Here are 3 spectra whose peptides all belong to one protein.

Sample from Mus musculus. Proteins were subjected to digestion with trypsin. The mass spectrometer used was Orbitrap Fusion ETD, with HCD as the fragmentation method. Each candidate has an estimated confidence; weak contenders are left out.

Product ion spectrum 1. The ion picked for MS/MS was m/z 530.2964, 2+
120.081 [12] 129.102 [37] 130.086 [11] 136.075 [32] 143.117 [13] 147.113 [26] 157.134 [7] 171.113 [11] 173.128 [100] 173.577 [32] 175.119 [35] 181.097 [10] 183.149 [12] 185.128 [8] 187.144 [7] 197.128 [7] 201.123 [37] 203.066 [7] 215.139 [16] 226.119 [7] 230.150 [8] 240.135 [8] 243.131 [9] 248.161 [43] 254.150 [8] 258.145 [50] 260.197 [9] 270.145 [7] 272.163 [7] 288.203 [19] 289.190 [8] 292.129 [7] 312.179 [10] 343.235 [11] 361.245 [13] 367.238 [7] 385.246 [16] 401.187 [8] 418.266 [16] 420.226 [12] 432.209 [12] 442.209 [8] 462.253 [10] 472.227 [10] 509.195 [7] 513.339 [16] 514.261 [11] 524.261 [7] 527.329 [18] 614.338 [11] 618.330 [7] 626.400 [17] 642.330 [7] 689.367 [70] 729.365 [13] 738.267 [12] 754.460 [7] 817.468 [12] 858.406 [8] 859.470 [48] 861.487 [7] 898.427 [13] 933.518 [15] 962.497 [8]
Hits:
#1 TVGLPTAMAAK (0.99)
Fragment annotation: y1 at 147.11, y3 at 289.19, y4 at 420.23, y7 at 689.37, y9 at 859.47, b2 at 201.12, b3 at 258.15, y1-H2O at 129.10, y1-NH3 at 130.09, y3-NH3 at 272.16, b3-H2O at 240.14, a2 at 173.13, a3 at 230.15, internal PTA at 270.15, internal PTAM at 401.19

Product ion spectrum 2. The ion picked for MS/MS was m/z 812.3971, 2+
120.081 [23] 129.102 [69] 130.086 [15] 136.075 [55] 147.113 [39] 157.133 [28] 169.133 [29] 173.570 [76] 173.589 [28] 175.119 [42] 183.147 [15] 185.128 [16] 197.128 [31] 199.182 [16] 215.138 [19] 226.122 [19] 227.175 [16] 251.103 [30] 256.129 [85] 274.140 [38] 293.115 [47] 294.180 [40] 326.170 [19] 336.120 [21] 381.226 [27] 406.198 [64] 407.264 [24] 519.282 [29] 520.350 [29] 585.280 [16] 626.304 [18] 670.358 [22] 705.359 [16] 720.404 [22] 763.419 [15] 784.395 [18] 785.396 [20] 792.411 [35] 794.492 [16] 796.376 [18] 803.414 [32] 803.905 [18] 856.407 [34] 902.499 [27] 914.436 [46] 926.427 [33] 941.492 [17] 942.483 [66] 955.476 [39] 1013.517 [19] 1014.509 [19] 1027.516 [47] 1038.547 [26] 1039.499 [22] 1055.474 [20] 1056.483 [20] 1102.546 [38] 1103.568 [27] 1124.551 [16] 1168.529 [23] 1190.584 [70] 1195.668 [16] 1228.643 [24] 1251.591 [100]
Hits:
#1 SSVVPVEGC[+45.9877]PELPHK (0.99)
Fragment annotation: y1 at 147.11, y3 at 381.23, y6 at 720.40, y8 at 926.43, y9 at 1055.47, y11 at 1251.59, y11²⁺ at 626.30, b3 at 274.14, y1-H2O at 129.10, y1-NH3 at 130.09, b3-H2O at 256.13, y9 iso1 at 1056.48

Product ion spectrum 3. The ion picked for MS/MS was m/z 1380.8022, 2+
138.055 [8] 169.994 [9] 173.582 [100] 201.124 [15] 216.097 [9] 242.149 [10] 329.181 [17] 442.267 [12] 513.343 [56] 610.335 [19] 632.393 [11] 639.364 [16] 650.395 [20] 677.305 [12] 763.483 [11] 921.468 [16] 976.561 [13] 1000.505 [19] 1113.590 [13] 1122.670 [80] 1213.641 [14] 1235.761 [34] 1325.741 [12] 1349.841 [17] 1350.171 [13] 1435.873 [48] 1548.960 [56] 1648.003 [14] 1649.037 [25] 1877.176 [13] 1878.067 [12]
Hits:
#1 LQSLVESQDLVISLLPYVLHPVVAK (0.99)
Fragment annotation: y5 at 513.34, y6 at 650.40, y7 at 763.48, y10 at 1122.67, y11 at 1235.76, y13 at 1435.87, y14 at 1548.96, y15 at 1648.00, b2 at 242.15, b3 at 329.18, b4 at 442.27, b9 at 1000.51, b10 at 1113.59, b12 at 1325.74, y2-NH3 at 201.12, internal QS at 216.10, internal PYVLH at 610.34

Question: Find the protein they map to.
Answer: Alpha-aminoadipic semialdehyde synthase, mitochondrial (Aass, Q99K67).

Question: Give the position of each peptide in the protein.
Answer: SSVVPVEGCPELPHK (334-348), LQSLVESQDLVISLLPYVLHPVVAK (540-564), TVGLPTAMAAK (873-883).

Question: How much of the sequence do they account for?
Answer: Of the 926 residues in the protein, the peptides cover 51, or 6%.